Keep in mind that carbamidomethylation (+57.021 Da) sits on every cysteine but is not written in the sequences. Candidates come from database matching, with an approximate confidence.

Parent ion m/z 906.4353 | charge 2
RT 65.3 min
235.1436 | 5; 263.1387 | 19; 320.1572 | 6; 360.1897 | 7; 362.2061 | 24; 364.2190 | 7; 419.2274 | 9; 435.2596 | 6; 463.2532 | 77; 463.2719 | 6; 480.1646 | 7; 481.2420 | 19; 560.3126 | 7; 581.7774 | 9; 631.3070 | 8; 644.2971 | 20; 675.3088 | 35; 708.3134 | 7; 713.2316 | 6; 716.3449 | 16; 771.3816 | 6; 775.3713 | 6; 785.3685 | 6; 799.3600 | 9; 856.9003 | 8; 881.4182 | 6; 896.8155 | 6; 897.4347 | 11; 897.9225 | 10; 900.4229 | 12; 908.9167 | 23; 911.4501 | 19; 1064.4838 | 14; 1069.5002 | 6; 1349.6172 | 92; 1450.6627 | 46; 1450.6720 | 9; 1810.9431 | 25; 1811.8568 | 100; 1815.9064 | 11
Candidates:
  VYVTPSTYWAYGNYK [99%]
Mass error: -0.3 ppm | Species: Flavobacterium johnsoniae | Measured neutral mass: 1810.856 Da
Explained peaks:
235.1436 | 5 a2+; 263.1387 | 19 b2+; 320.1572 | 6 ?; 360.1897 | 7 ?; 362.2061 | 24 b3+; 364.2190 | 7 ?; 419.2274 | 9 ?; 435.2596 | 6 a4+; 463.2532 | 77 b4+; 463.2719 | 6 ?; 480.1646 | 7 ?; 481.2420 | 19 y4+; 560.3126 | 7 b5+; 581.7774 | 9 ?; 631.3070 | 8 ?; 644.2971 | 20 y5+; 675.3088 | 35 y11++; 708.3134 | 7 ?; 713.2316 | 6 ?; 716.3449 | 16 ?; 771.3816 | 6 ?; 775.3713 | 6 y13++; 785.3685 | 6 ?; 799.3600 | 9 ?; 856.9003 | 8 y14++; 881.4182 | 6 ?; 896.8155 | 6 ?; 897.4347 | 11 prec-H2O++; 897.9225 | 10 prec-NH3++; 900.4229 | 12 ?; 908.9167 | 23 ?; 911.4501 | 19 b8+; 1064.4838 | 14 y8+; 1069.5002 | 6 ?; 1349.6172 | 92 y11+; 1450.6627 | 46 y12+; 1450.6720 | 9 ?; 1810.9431 | 25 ?; 1811.8568 | 100 prec+; 1815.9064 | 11 ?

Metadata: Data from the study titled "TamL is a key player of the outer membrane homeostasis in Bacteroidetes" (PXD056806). Material from Flavobacterium johnsoniae was analysed. Sample details: medium: CYE medium. The protease here was trypsin. Data acquired on timsTOF Pro.